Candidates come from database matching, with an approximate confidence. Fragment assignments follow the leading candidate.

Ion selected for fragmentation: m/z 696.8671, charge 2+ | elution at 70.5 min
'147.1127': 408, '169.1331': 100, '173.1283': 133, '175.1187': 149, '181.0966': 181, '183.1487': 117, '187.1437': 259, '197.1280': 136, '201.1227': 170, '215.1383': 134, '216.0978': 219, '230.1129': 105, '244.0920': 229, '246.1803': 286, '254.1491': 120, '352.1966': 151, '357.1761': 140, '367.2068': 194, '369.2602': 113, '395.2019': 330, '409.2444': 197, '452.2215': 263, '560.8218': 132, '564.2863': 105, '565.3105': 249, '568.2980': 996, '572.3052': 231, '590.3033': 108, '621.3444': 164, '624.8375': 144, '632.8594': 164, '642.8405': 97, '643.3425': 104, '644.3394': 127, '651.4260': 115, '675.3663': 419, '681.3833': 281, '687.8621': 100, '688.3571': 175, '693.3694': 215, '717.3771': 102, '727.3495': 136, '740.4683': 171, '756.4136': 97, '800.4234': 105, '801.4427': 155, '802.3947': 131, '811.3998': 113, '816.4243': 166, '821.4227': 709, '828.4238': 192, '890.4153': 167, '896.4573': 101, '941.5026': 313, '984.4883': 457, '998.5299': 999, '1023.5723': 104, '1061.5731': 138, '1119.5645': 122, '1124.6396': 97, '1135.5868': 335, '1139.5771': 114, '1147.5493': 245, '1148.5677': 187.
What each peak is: 147.1127: y1, 246.1803: y2, 409.2444: y3, 572.3052: y4, 828.4238: y6, 941.5026: y7, 998.5299: y8, 1135.5868: y9, 568.2980: y9++, 624.8375: y10++, 395.2019: b3, 452.2215: b4, 565.3105: b5, 693.3694: b6, 821.4227: b7, 984.4883: b8, 1147.5493: b9, 811.3998: y6-NH3, 367.2068: a3, 687.8621: prec-H2O++, 688.3571: prec-NH3++
Hits:
1) [+43.0058]-TLHGLQQYYVK [99%]
Chemical formula: C64H97N17O18
Backbone bonds with an ion: 10 of 10
Precursor neutral mass: 1391.720 Da

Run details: The analysed material came from Homo sapiens. Sample details: strain: NB4; material: cells; medium: RPMI-1640; method: label-free nanoLC-MS/MS, Q Exactive, Top10 HCD. For these spectra the fragmentation method was HCD.